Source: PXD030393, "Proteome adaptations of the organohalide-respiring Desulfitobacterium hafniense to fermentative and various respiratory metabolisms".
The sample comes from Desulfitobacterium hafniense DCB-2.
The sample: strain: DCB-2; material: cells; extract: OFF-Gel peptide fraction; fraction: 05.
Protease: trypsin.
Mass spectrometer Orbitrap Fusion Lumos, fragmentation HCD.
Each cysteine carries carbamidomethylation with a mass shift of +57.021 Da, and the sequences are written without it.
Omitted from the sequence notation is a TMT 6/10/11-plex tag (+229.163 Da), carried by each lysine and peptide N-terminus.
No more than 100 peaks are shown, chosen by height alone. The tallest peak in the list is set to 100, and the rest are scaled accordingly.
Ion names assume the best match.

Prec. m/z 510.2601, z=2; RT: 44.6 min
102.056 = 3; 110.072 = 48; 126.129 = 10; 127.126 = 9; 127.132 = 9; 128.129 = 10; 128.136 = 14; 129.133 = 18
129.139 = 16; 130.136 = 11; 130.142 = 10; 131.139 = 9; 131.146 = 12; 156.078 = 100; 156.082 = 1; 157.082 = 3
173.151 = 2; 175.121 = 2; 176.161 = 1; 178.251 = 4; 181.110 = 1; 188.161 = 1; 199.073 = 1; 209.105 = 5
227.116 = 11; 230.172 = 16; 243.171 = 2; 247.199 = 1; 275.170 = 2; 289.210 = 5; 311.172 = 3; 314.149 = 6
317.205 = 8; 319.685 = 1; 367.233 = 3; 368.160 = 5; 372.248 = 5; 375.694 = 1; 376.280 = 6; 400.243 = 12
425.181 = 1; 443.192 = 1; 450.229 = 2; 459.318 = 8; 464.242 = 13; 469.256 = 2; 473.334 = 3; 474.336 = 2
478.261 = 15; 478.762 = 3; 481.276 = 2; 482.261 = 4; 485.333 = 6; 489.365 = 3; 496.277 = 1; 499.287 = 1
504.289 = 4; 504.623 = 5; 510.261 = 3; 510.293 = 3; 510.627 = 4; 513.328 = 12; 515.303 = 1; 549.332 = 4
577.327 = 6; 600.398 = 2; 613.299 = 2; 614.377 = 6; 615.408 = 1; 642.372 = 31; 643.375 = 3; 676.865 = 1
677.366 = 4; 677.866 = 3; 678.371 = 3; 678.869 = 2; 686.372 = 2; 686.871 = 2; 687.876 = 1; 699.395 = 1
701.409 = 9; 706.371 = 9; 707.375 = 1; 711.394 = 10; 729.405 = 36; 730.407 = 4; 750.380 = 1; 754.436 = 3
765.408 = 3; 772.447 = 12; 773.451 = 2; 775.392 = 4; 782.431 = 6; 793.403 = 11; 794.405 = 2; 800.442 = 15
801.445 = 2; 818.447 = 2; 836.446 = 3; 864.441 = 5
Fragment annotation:
- y1, 156.078
- y2, 227.116
- y3, 314.149
- y4, 443.192
- b1, 317.205
- b2, 464.242
- b3, 577.327
- b4, 706.371
- b5, 793.403
- b6, 864.441
- y2-H2O, 209.105
- y4-H2O, 425.181
- b2-CH4SO, 400.243
- b3-CH4SO, 513.328
- b4-CH4SO, 642.372
- b5-CH4SO, 729.405
- b5-H2O, 775.392
- b6-CH4SO, 800.442
- a1, 289.210
- a3, 549.332
- a4, 678.371
- a5, 765.408
- a6, 836.446
- precursor-CH4SO^2+, 478.261
- precursor^2+, 510.261
- Imm-E, 102.056
- Imm-H, 110.072
- tag ion, 230.172
- tag reporter, 126.129
- tag reporter, 127.126
- tag reporter, 127.132
- tag reporter, 128.129
- tag reporter, 128.136
- tag reporter, 129.133
- tag reporter, 129.139
- tag reporter, 130.136
- tag reporter, 130.142
- tag reporter, 131.139
- tag reporter, 131.146
- y1 isotope, 157.082
- precursor-CH4SO^2+ isotope, 478.762
- b4-CH4SO isotope, 643.375
- b4 isotope, 707.375
- b5-CH4SO isotope, 730.407
- b5 isotope, 794.405
- b6-CH4SO isotope, 801.445
Sequence: SM[Oxidation]IESAH
Match probability: 99%
Runners-up: none
PTMs: oxidation on M2
Chemical formula: C39[13C]4H71N10[15N]O15S
Calculated monoisotopic mass: 1018.4956 Da
Precursor mass error: +9.8 ppm
Bonds covered: 6 of 6
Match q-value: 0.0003
Measured neutral mass: 1018.506 Da
Cleavage: one end was not made by the enzyme
Residues the ladder does not order: none